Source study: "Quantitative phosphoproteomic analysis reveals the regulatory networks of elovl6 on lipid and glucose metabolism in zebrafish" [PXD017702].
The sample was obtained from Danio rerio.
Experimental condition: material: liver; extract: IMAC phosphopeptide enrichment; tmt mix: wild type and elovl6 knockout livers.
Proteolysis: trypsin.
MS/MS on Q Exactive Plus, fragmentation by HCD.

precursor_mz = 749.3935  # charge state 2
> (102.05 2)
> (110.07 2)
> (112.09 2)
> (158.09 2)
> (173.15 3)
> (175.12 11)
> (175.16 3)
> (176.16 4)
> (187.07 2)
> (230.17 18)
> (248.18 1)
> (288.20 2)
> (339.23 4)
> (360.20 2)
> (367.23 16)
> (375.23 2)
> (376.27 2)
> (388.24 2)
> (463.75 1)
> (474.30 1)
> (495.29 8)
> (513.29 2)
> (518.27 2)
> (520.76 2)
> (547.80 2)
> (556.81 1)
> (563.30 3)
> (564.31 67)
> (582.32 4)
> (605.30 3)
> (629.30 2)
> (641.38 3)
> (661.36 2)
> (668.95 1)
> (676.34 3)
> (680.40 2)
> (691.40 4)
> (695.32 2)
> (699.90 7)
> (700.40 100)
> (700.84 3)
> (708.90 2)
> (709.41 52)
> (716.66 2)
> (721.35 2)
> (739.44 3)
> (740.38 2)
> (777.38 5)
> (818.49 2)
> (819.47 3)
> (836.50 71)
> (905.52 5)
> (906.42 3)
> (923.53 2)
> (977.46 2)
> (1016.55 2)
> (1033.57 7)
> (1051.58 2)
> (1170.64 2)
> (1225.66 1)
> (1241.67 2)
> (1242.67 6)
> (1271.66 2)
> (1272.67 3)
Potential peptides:
#1 (tmt)-HQS(ph)PPPAVSLR (99%)
Formula: C60[13C]4H106N18[15N]O20P
Monoisotopic mass: 1496.7704 Da
Explained intensity: 68%
Bond coverage: 8 of 10
Protein match: LOW QUALITY PROTEIN: hyccin 2 (LOC100534965, A0AC58GTF4)
Residues: 397-407
Taxon: Danio rerio
Order not fixed by the main ion series: P5-A7
Peak annotations:
175.12: y1
288.20: y2
375.23: y3
474.30: y4
739.44: y7
836.50: y8
367.23: b1
495.29: b2
158.09: y1-NH3
818.49: y8-H2O
819.47: y8-NH3
905.52: y9-H3PO4
1033.57: y10-H3PO4
564.31: b3-H3PO4
661.36: b4-H3PO4
463.75: b7-H3PO4^2
556.81: b9-H3PO4^2
339.23: a1
700.40: precursor-H3PO4^2
740.38: precursor-H2O^2
110.07: immonium H
112.09: immonium R-NH3
230.17: tag ion